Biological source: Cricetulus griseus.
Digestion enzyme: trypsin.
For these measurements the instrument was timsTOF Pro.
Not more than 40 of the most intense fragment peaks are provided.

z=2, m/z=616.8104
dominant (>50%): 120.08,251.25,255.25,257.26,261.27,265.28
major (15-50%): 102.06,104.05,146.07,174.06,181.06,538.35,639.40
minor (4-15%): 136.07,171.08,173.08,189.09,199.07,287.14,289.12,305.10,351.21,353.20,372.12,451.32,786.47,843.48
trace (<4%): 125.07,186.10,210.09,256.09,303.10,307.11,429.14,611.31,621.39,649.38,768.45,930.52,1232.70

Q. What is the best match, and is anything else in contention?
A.
1. (+42.01)-MESGFTSK(+304.21) - 0.99

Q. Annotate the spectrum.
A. {"immonium E": 102.06, "immonium M": 104.05, "immonium F": 120.08, "a1": 146.07, "b1": 174.06, "b2": 303.10, "b3-H2O": 372.12, "b4-H2O": 429.14, "y1": 451.32, "y2": 538.35, "y3-H2O": 621.39, "y3": 639.40, "y4-H2O": 768.45, "y4": 786.47, "y5": 843.48, "y6": 930.52}

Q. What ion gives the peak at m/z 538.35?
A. m/z: 538.35 | Ion: y2 | Description: the last 2 residues (SK), charge 1+

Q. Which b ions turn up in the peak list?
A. b1 and b2.

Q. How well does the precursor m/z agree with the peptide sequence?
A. Referenced to the computed m/z of 616.8112, the error is -1.4 ppm.